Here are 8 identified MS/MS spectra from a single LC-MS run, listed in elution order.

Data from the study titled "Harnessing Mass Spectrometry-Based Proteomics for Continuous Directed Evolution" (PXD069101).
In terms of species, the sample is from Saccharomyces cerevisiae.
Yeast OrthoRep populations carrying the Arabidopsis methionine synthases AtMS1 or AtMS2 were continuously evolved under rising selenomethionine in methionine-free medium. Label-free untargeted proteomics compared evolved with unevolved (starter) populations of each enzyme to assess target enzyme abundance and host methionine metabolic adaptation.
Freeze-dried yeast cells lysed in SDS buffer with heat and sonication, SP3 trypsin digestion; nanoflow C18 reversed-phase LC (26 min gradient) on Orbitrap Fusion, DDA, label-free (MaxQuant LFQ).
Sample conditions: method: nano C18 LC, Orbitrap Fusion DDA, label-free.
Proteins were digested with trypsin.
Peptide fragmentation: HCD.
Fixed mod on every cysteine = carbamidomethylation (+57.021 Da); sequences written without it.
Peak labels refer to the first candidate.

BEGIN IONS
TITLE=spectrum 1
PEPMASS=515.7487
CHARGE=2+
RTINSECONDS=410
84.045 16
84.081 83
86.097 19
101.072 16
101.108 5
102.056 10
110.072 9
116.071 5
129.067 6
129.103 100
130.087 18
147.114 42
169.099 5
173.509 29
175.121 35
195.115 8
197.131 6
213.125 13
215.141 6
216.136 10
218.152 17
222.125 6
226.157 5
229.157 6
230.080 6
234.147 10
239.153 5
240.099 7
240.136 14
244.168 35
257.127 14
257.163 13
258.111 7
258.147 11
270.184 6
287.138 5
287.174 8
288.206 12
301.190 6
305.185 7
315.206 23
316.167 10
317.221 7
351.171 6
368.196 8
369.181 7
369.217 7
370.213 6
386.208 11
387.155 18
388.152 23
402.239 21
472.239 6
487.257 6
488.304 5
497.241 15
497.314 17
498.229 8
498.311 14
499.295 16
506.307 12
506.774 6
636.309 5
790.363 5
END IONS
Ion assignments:
  84.045 immonium E-H2O
  84.081 immonium K-NH3
  86.097 immonium L/I
  101.108 immonium K
  102.056 immonium E
  110.072 immonium H
  129.103 y1-H2O
  130.087 y1-NH3
  147.114 y1
  216.136 y2-H2O
  234.147 y2
Putative peptide: NSTDEHLSK, probable, 90%
Source protein: Glucose-6-phosphate 1-epimerase (YMR099C, Q03161)
Species: Saccharomyces cerevisiae
Observed mass: 1029.483 Da
Residues the ladder does not order: N1-L7

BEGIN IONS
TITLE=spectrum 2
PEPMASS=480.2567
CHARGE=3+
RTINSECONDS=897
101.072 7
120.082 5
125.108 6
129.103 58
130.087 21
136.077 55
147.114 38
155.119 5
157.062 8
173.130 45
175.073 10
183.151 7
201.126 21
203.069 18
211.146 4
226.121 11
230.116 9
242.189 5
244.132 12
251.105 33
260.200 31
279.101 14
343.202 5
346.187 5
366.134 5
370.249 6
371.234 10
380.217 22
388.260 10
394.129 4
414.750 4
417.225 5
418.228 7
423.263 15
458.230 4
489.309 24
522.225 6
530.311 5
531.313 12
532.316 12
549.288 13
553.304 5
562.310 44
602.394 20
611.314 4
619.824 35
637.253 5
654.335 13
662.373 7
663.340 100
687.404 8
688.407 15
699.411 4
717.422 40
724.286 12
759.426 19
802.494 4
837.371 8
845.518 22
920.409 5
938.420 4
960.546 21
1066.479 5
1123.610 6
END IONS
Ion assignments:
  101.072 immonium Q
  129.103 y1-H2O
  130.087 y1-NH3
  136.077 immonium Y
  147.114 y1
  173.130 a2
  175.073 int(SD-CO)
  201.126 b2
  203.069 int(SD)
  230.116 int(TQ)
  242.189 y2-H2O
  244.132 int(DK)
  251.105 int(DY-CO)
  260.200 y2
  279.101 int(DY)
  343.202 int(LTQ)
  366.134 int(SDY)
  370.249 y3-H2O
  371.234 y3-NH3
  388.260 y3
  394.129 int(DYD)
  414.750 y7-NH3²⁺
  423.263 y7²⁺
  458.230 int(DLTQ)
  489.309 y4
  522.225 int(DYDK)
  553.304 y9-H2O²⁺
  562.310 y9²⁺
  602.394 y5
  611.314 y10-NH3²⁺
  619.824 y10²⁺
  654.335 y11-H2O²⁺
  663.340 y11²⁺
  699.411 y6-H2O
  717.422 y6
  837.371 b7
  845.518 y7
  960.546 y8
  1123.610 y9
Putative peptide: LSDYDKDLTQLK, secure, 99%
Source protein: Homoserine dehydrogenase (HOM6, P31116)
Species: Saccharomyces cerevisiae
Observed mass: 1437.748 Da
Residues the ladder does not order: none

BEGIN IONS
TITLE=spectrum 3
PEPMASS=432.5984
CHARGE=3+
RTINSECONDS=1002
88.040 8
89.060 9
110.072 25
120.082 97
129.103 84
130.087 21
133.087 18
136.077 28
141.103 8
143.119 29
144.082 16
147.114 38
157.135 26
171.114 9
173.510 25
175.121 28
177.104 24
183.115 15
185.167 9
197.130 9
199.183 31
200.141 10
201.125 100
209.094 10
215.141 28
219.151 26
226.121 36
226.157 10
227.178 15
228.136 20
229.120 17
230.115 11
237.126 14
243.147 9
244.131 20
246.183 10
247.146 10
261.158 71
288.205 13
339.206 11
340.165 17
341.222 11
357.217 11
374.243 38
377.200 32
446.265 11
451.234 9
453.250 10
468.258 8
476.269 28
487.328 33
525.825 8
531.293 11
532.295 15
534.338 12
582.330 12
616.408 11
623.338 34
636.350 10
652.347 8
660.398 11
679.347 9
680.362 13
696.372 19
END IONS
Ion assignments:
  88.040 a1
  129.103 y1-H2O
  130.087 y1-NH3
  147.114 y1
  201.125 a2
  229.120 b2
  243.147 y2-H2O
  244.131 y2-NH3
  261.158 y2
  339.206 b3-H2O
  340.165 int(PQN)
  341.222 int(NLL)
  357.217 b3
  374.243 y3
  453.250 int(PQNL)
  468.258 int(KPQN)
  487.328 y4
  525.825 y9-NH3²⁺
  534.338 y9²⁺
  582.330 b5
  679.347 b6-NH3
  696.372 b6
Putative peptide: DLKPQNLLINK, secure, 99%
Observed mass: 1294.773 Da
Residues the ladder does not order: D1-L2, P4-Q5

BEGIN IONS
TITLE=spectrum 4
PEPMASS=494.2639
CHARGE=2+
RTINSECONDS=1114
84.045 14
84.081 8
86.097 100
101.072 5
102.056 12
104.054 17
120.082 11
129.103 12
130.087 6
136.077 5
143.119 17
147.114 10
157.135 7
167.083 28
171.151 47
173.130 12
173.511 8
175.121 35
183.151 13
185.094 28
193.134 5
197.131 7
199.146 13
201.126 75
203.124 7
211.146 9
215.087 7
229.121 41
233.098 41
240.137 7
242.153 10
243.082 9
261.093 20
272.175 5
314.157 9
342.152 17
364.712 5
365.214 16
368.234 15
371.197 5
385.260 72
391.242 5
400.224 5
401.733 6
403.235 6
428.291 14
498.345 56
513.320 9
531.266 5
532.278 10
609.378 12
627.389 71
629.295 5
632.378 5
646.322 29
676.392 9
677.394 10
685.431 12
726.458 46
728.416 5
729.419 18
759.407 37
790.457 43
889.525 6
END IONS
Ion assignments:
  84.045 immonium E-H2O
  86.097 immonium L/I
  102.056 immonium E
  175.121 y1
  201.126 a2
  229.121 b2
  403.235 y3
  532.278 y4
  629.295 y5-NH3
  646.322 y5
  759.407 y6
Putative peptide: DILNEIDR, secure, 99%
Source protein: T-complex protein 1 subunit gamma (CCT3, P39077)
Species: Saccharomyces cerevisiae
Observed mass: 986.513 Da
Residues the ladder does not order: D1-I2, I6-D7

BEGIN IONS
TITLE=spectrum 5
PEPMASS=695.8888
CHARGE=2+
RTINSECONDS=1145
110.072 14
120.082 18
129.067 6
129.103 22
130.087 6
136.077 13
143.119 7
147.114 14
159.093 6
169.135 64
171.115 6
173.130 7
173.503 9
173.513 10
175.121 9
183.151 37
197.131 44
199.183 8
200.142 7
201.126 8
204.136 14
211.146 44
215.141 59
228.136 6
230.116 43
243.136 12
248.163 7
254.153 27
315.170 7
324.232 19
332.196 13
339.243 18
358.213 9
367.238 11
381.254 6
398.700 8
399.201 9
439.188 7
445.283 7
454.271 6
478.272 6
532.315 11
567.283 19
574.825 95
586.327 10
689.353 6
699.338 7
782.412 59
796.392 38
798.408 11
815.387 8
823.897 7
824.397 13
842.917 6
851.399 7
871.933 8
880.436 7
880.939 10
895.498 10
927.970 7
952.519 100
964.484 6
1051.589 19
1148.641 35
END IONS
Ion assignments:
  129.103 y1-H2O
  130.087 y1-NH3
  136.077 immonium Y
  143.119 int(GI-CO)
  147.114 y1
  169.135 int(PV-CO)
  171.115 int(GI)
  173.130 int(IS-CO)
  183.151 int(IP-CO)
  197.131 int(PV)
  201.126 int(IS)
  204.136 y2
  211.146 int(IP)
  215.141 a2
  243.136 b2
  254.153 int(PVG)
  315.170 y3-NH3
  332.196 y3
  367.238 int(IPVG)
  445.283 y4
  454.271 int(PVGIS)
  478.272 b5-H2O
  532.315 y5
  574.825 y11²⁺
  782.412 y7
  895.498 y8
  952.519 y9
  1051.589 y10
  1148.641 y11
Putative peptide: EIPVGISYSIQGK, secure, 99%
Source protein: Adenylosuccinate synthetase (ADE12, P80210)
Species: Saccharomyces cerevisiae
Observed mass: 1389.763 Da
Residues the ladder does not order: E1-I2, S7-Y8

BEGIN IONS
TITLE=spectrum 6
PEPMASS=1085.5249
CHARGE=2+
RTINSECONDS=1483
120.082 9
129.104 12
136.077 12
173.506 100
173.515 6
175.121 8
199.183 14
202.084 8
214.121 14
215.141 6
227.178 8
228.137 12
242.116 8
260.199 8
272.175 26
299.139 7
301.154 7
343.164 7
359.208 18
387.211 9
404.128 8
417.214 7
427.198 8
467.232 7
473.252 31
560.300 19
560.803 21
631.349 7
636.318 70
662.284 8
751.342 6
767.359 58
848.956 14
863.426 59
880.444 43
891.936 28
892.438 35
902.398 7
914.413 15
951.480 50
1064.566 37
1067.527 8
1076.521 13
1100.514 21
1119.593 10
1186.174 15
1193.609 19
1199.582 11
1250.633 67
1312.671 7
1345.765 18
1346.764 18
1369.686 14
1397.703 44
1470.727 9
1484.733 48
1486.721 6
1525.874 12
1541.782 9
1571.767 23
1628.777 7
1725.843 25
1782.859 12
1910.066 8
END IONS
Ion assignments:
  120.082 immonium F
  136.077 immonium Y
  175.121 y1
  202.084 int(NS)
  214.121 b2
  242.116 int(SGP)
  272.175 y2
  299.139 int(NSP)
  301.154 b3
  359.208 y3
  427.198 b5-H2O
  473.252 y4
  636.318 y5
  767.359 y6
  863.426 y16²⁺
  880.444 y7
  891.936 y17²⁺
  892.438 y17²⁺+i
  951.480 y8
  1064.566 y9
  1076.521 prec-H2O²⁺
  1193.609 y10
  1250.633 y11
  1397.703 y12
  1484.733 y13
  1571.767 y14
  1628.777 y15
  1725.843 y16
  1782.859 y17
Putative peptide: VNSSGPGSSFGELALMYNSPR, secure, 99%
Source protein: cAMP-dependent protein kinase regulatory subunit (BCY1, P07278)
Species: Saccharomyces cerevisiae
Observed mass: 2169.035 Da
Residues the ladder does not order: V1-N2

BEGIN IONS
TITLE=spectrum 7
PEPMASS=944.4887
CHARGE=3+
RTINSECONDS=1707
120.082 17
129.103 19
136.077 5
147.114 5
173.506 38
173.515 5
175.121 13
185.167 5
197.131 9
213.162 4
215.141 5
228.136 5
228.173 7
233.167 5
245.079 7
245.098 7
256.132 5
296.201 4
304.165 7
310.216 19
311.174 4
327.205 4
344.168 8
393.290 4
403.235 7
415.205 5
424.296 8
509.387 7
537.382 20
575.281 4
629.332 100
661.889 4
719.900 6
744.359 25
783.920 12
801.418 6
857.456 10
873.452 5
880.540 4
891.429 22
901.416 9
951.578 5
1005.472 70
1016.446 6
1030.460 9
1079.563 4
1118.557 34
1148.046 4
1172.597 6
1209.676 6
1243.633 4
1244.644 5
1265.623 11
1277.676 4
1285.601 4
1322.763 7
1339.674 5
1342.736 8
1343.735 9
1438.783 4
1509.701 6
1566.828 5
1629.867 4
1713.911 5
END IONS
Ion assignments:
  120.082 immonium F
  175.121 y1
  185.167 int(VL-CO)
  197.131 int(VP)
  213.162 int(VL)
  228.136 int(IN)
  228.173 b2
  245.079 int(DE)
  245.098 int(PM(ox))
  296.201 int(VPV)
  304.165 y2
  310.216 int(PVL)
  344.168 int(PM(ox)V)
  403.235 y3
  415.205 int(PM(ox)VA)
  424.296 b4
  509.387 a5
  537.382 b5
  629.332 y5
  661.889 b14²⁺
  744.359 y6
  783.920 b16²⁺
  857.456 b17²⁺
  880.540 b8
  891.429 y7
  951.578 b9
  1005.472 y8
  1118.557 y9
  1148.046 y21²⁺
  1209.676 b13
  1265.623 y10
  1322.763 b14
  1509.701 y12
  1566.828 b16
  1713.911 b17
Putative peptide: KVPVLPM(ox)VAGGSGLDEFINFDPEVER, secure, 98%
Source protein: Acetolactate synthase catalytic subunit, mitochondrial (ILV2, P07342)
Species: Saccharomyces cerevisiae
Observed mass: 2830.444 Da
Residues the ladder does not order: K1-V2, P3-V4, P6-V8, G10-G13, D15-E16, P22-E23

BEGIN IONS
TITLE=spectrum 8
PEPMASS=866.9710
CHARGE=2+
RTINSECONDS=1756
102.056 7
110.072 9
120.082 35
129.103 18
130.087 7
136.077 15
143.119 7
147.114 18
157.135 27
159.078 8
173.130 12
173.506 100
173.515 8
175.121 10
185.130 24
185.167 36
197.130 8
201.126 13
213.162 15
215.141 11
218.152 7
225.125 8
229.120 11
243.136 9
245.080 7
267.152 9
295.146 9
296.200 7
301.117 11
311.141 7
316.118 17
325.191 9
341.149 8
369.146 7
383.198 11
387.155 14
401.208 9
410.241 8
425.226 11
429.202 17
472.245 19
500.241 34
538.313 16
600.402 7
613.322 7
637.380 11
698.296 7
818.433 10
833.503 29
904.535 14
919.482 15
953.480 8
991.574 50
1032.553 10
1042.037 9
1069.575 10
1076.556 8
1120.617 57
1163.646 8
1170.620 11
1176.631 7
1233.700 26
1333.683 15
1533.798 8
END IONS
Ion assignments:
  102.056 immonium E
  120.082 immonium F
  129.103 y1-H2O
  130.087 y1-NH3
  147.114 y1
  157.135 a2
  185.130 b2
  296.200 int(PVV)
  316.118 int(EDA)
  401.208 a4
  425.226 y3
  429.202 b4
  472.245 a5
  500.241 b5
  538.313 y4
  613.322 b6
  637.380 y5
  833.503 y7
  904.535 y8
  991.574 y9
  1120.617 y10
  1233.700 y11
Putative peptide: AIEDAIESAPVVLFMK, secure, 99%
Source protein: Monothiol glutaredoxin-5, mitochondrial (GRX5, Q02784)
Species: Saccharomyces cerevisiae
Observed mass: 1731.927 Da
Residues the ladder does not order: A1-I2, E3-D4, P10-V11, F14-M15